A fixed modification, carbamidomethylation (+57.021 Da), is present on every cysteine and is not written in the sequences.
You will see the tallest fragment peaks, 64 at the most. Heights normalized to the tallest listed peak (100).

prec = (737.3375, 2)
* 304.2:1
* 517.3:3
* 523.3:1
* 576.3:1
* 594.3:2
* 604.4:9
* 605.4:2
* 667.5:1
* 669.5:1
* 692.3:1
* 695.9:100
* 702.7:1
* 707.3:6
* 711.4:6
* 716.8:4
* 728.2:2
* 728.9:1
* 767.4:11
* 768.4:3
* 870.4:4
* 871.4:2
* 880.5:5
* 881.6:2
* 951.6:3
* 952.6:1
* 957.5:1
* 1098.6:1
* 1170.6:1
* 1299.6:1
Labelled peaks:
517.3 y4
523.3 b4
576.3 b5-H2O
604.4 y5
605.4 y5 iso1
707.3 b6
767.4 y6
768.4 y6 iso1
870.4 b7
871.4 b7 iso1
880.5 y7
881.6 y7 iso1
951.6 y8
952.6 y8 iso1
957.5 b8
1170.6 b10
1299.6 b11
First choice: MDEFALYSNVER 0.99
PTMs: none
Elemental formula: C64H96N16O22S
Calculated monoisotopic mass: 1472.6606 Da
Cleavages seen: 7 of 11
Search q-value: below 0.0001
Protein's organism: Eubacterium limosum
Stretches of unproven order: M1-F4, N9-V10

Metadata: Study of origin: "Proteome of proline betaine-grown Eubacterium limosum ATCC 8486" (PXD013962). The sample analysed here came from Eubacterium limosum. Experimental condition: strain: ATCC 8486; material: cells; medium: defined medium with 50 mM proline betaine; treatment: growth substrate proline betaine. Cleavage enzyme: trypsin. MS/MS acquired on Orbitrap Fusion. Fragment masses are of low resolution, good to about 0.5 m/z.